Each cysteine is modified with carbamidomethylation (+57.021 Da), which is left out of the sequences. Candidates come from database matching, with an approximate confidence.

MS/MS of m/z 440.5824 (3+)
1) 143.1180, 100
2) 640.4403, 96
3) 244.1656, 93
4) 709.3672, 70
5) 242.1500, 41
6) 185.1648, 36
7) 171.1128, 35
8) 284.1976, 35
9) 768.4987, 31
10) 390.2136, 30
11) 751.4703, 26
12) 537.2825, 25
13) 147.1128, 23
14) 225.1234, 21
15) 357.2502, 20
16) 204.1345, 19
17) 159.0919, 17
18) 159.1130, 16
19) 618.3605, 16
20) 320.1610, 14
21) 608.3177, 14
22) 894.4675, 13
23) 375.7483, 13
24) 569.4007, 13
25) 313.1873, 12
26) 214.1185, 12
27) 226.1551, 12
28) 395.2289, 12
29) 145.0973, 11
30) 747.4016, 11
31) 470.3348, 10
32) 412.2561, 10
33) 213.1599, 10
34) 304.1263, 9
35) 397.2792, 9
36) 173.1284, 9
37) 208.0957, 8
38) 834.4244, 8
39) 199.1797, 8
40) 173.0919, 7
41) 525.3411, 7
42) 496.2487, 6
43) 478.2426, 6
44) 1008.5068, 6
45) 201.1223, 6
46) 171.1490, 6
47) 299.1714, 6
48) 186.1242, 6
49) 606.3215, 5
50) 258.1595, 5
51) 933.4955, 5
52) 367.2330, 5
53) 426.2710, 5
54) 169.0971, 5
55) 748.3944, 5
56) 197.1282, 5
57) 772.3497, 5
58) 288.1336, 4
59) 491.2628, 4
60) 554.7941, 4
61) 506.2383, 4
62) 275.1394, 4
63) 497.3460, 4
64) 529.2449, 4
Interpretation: LVVNFESDRLK
P(correct): 90%
PTMs: none
Elemental formula: C59H98N16O18
Precursor mass error: +0.7 ppm
Bond coverage: 6 of 10
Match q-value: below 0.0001
What each peak is: 147.1128 y1 | 185.1648 a2 | 213.1599 b2 | 426.2710 b4 | 496.2487 y8-NH3++ | 618.3605 y5 | 747.4016 y6 | 894.4675 y7 | 1008.5068 y8

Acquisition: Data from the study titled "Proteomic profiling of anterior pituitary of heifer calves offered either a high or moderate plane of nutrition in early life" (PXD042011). The sample material stems from Bos taurus. Sample conditions: material: anterior pituitary; time: 21 weeks of age. Digestion was done with trypsin. Note that the data were acquired on Q Exactive HF with HCD fragmentation.